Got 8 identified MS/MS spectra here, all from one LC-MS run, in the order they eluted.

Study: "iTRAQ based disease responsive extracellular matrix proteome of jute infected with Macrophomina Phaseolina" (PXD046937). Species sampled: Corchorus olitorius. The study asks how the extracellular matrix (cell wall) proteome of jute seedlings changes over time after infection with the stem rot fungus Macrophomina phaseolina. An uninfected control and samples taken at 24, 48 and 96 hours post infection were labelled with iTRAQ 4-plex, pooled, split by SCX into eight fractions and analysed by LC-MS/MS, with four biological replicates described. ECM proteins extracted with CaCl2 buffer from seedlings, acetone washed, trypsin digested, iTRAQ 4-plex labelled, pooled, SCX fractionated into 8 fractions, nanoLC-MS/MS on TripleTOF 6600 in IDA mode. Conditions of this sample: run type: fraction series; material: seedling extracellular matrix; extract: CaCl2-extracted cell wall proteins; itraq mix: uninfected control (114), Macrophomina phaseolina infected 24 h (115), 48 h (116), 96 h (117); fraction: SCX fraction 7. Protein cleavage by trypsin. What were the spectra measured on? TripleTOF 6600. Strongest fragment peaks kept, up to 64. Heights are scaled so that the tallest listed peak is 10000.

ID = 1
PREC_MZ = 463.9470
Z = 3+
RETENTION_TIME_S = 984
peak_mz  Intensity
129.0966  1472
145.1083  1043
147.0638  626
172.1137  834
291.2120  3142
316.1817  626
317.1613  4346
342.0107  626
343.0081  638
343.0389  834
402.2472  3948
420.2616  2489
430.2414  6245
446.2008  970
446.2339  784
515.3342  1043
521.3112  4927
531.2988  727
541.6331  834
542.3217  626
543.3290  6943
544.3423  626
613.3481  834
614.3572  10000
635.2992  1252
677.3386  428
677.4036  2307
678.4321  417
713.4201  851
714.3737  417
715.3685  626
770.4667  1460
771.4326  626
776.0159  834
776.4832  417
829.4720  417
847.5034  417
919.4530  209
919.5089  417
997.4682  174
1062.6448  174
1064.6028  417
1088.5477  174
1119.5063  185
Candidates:
1. (itraq4)-GDILAVGVTEK(itraq4), 0.99
Elemental formula: C56[13C]6H108N14[15N]2O19
Mass error: +5.2 ppm
Bonds covered: 9 of 10
Neutral mass: 1388.819 Da
Interpreted peaks: cleaved tag = 145.11; y_1 = 291.21; b_2 = 317.16; a_3 = 402.25; y_2 = 420.26; b_3 = 430.24; a_4 = 515.33; y_3 = 521.31; b_4 = 543.33; b_5 = 614.36; y_5 = 677.40; b_6 = 713.42; b_7 = 770.47; y_6 = 776.48; y_7-H2O = 829.47; y_7 = 847.50

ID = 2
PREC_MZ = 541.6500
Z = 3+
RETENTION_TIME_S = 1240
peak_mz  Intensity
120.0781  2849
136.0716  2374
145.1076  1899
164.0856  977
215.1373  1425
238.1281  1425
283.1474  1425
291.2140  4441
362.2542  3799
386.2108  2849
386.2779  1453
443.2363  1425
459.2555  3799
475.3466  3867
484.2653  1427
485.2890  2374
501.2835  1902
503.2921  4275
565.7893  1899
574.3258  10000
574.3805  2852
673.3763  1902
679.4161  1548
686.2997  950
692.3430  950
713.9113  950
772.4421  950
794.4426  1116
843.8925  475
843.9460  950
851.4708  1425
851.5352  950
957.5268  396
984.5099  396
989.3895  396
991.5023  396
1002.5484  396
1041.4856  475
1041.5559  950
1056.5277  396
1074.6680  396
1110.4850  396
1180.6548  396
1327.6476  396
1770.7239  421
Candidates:
1. (itraq4)-SATVAVVGDGFIAK(itraq4), 0.99
Elemental formula: C68[13C]6H123N17[15N]2O21
Mass error: -0.1 ppm
Bonds covered: 9 of 13
Neutral mass: 1621.928 Da
Interpreted peaks: imm(F) = 120.08; cleaved tag = 145.11; y_1 = 291.21; y_2 = 362.25; b_3-H2O = 386.21; y_3 = 475.35; b_4-H2O = 485.29; b_4 = 503.29; b_5 = 574.33; b_6 = 673.38; y_5 = 679.42; b_7 = 772.44; y_6 = 794.44; y_7 = 851.47

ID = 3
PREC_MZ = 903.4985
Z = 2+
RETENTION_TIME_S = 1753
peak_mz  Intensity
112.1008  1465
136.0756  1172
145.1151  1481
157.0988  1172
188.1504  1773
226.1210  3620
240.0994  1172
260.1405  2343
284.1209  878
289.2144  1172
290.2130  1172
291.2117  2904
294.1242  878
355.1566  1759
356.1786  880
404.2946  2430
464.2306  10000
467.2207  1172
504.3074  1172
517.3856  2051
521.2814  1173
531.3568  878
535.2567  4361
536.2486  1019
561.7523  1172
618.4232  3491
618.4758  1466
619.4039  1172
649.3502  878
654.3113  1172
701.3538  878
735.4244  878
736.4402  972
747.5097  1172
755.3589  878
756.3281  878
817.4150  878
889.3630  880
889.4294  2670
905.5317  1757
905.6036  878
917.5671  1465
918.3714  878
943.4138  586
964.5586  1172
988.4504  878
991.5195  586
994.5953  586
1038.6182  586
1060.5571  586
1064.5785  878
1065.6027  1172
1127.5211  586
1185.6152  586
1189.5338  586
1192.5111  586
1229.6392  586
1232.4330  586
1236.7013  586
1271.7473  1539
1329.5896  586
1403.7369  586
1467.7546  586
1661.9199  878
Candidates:
1. (itraq4)-DFGAPQEVAETLIK(itraq4), 0.99
Elemental formula: C76[13C]6H132N18[15N]2O25
Mass error: +0.6 ppm
Bonds covered: 9 of 13
Neutral mass: 1804.982 Da
Interpreted peaks: b_1 = 260.14; y_1 = 291.21; int. PQE = 355.16; y_2 = 404.29; b_3 = 464.23; y_3 = 517.39; b_4 = 535.26; y_4 = 618.42; int. PQEVAE = 654.31; b_7 = 889.43; y_7 = 917.57; b_8 = 988.45; y_10 = 1271.75

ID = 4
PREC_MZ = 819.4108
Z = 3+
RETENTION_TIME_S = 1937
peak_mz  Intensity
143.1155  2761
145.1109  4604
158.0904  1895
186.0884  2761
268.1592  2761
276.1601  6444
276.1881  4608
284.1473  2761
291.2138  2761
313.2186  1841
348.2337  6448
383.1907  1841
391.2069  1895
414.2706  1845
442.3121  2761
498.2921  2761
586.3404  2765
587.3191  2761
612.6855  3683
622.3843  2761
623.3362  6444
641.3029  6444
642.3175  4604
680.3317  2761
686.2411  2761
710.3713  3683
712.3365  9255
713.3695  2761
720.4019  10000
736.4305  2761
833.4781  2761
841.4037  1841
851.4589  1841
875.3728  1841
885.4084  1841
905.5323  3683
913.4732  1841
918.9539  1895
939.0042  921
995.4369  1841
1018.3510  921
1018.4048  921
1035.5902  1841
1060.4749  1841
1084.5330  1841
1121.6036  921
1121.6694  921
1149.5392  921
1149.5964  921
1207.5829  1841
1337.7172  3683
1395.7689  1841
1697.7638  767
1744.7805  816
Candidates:
1. (itraq4)-AYFDAPEGTEPVALDLGSMGK(itraq4), 0.90
Elemental formula: C104[13C]6H170N24[15N]2O35S
Mass error: -3.2 ppm
Bonds covered: 9 of 20
Neutral mass: 2455.211 Da
Interpreted peaks: cleaved tag = 145.11; y_1 = 291.21; y_2 = 348.23; a_3 = 498.29; y_5 = 623.34; b_4 = 641.30; b_4 iso1 = 642.32; b_5 = 712.34; y_6 = 736.43; y_7 = 851.46; b_8 = 995.44; y_9 = 1035.59; b_10-H2O = 1207.58

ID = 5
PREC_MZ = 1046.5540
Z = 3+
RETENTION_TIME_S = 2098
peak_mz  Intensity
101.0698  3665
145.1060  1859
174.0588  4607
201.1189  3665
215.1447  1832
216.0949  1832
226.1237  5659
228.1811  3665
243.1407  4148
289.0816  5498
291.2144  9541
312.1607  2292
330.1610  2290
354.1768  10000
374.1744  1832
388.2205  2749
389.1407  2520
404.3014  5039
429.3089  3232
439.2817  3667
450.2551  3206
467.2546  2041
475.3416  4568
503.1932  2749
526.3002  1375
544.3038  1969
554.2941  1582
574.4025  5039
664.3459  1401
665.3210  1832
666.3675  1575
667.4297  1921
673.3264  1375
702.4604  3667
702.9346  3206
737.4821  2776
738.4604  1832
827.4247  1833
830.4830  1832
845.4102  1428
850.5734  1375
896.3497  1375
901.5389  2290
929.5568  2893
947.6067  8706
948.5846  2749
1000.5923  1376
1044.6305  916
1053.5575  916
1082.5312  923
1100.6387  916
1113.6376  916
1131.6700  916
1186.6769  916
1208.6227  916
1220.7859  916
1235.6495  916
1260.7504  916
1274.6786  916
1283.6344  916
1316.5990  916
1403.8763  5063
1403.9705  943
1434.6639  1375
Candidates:
1. (ac)-MDLTPQQLSQYNGTDPSK(itraq4)PIYVAIK(itraq4), 0.90
Elemental formula: C135[13C]6H225N33[15N]2O43S
Mass error: +1.4 ppm
Bonds covered: 10 of 24
Neutral mass: 3136.640 Da
Interpreted peaks: imm(Q) = 101.07; cleaved tag = 145.11; b_1 = 174.06; b_2 = 289.08; y_1 = 291.21; int. DLT-H2O = 312.16; int. DLT = 330.16; int. PQQ = 354.18; a_3 = 374.17; y_2 = 404.30; y_3 = 475.34; int. PQQLS = 554.29; y_4 = 574.40; int. PSK(itraq4)PI = 667.43; y_10^2+ = 702.46; y_5 = 737.48; y_13-NH3^2+ = 830.48; y_6 = 850.57; y_7 = 947.61; y_10 = 1403.88

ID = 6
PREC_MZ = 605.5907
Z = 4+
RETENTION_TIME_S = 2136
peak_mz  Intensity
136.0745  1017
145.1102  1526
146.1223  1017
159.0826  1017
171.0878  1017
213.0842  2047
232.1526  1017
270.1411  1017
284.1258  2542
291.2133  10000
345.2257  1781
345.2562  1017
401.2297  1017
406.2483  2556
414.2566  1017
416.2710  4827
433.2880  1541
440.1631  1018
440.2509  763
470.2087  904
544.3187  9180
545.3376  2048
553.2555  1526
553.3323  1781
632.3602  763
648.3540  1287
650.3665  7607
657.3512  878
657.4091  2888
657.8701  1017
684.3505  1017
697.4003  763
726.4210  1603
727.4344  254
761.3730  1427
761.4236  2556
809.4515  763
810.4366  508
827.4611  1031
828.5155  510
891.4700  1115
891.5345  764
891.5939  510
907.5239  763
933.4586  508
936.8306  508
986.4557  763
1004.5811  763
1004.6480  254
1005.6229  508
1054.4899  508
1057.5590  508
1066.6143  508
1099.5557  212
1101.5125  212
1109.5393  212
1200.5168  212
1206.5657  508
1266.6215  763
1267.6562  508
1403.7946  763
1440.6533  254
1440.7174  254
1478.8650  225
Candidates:
1. (itraq4)-SIAQISTPDASSLLIQPFDK(itraq4), 0.99
Elemental formula: C103[13C]6H179N25[15N]2O34
Mass error: +3.6 ppm
Bonds covered: 11 of 19
Neutral mass: 2418.334 Da
Interpreted peaks: cleaved tag = 145.11; int. PD = 213.08; int. PDA = 284.13; y_1 = 291.21; b_2 = 345.23; y_2 = 406.25; b_3 = 416.27; b_4 = 544.32; y_3 = 553.33; y_4-H2O = 632.36; y_4 = 650.37; b_5 = 657.41; b_6-H2O = 726.42; b_6-NH3 = 727.43; y_5-NH3 = 761.37; b_7-H2O = 827.46; y_6 = 891.53; y_7 = 1004.58; b_9 = 1057.56

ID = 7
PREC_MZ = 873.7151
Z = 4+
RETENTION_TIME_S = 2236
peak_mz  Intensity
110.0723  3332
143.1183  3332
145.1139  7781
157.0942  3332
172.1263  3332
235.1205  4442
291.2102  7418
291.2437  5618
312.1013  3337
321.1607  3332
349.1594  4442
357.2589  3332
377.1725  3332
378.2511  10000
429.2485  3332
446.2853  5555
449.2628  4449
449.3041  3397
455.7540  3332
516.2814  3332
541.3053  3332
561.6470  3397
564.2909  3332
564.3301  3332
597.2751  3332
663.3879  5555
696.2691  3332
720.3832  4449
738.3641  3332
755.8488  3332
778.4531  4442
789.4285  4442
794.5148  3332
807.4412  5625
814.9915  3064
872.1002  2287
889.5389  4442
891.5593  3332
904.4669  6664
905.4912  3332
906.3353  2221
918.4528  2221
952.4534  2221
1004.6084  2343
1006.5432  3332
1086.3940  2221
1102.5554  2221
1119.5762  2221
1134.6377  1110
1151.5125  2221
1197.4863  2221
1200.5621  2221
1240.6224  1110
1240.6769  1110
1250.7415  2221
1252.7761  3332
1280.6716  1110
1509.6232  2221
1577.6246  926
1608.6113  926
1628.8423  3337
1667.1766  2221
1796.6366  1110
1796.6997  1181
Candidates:
1. (itraq4)-IVFK(itraq4)NNAGFPHNVIFDEDEIPSGVDASK(itraq4), 0.90
Elemental formula: C150[13C]9H243N38[15N]3O47
Mass error: +6.1 ppm
Bonds covered: 10 of 27
Neutral mass: 3490.831 Da
Interpreted peaks: imm(H) = 110.07; y_1 = 291.21; int. PHN = 349.16; b_2 = 357.26; y_2 = 378.25; y_4 = 564.33; y_5 = 663.39; y_6 = 720.38; y_19^3+ = 738.36; y_7-H2O = 789.43; y_7 = 807.44; y_8 = 904.47; b_6 = 1004.61; y_21-NH3^2+ = 1200.56

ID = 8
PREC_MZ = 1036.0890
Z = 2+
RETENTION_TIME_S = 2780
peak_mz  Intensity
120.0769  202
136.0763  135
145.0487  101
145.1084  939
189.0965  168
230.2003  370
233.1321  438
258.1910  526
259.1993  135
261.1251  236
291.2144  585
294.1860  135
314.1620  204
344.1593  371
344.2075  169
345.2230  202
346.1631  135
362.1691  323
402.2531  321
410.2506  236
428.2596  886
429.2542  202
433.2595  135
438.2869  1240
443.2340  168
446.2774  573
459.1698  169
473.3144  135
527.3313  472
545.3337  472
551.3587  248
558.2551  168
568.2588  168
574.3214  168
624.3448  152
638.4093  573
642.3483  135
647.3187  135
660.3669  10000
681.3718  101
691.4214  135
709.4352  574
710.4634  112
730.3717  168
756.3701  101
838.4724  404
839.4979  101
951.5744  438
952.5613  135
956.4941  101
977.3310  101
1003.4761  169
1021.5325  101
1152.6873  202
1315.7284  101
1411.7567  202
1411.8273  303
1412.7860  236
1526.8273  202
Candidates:
1. (itraq4)-ISTVDPYTVLEASIFK(itraq4), 0.99
Elemental formula: C91[13C]6H155N19[15N]2O28
Mass error: +6.9 ppm
Bonds covered: 13 of 15
Neutral mass: 2070.163 Da
Interpreted peaks: imm(Y) = 136.08; cleaved tag = 145.11; a_1 = 230.20; int. PY-CO = 233.13; b_1 = 258.19; b_1 iso1 = 259.20; int. PY = 261.13; y_1 = 291.21; int. PYT-H2O = 344.16; b_2 = 345.22; int. PYT = 362.17; b_3-H2O = 428.26; y_2 = 438.29; b_3 = 446.28; b_4-H2O = 527.33; b_4 = 545.33; y_3 = 551.36; int. PYTVL = 574.32; y_4 = 638.41; b_5-H2O = 642.35; b_5 = 660.37; y_5-H2O = 691.42; y_5 = 709.44; y_6 = 838.47; y_7 = 951.57; b_8 = 1021.53; y_11 = 1411.83; y_12 = 1526.83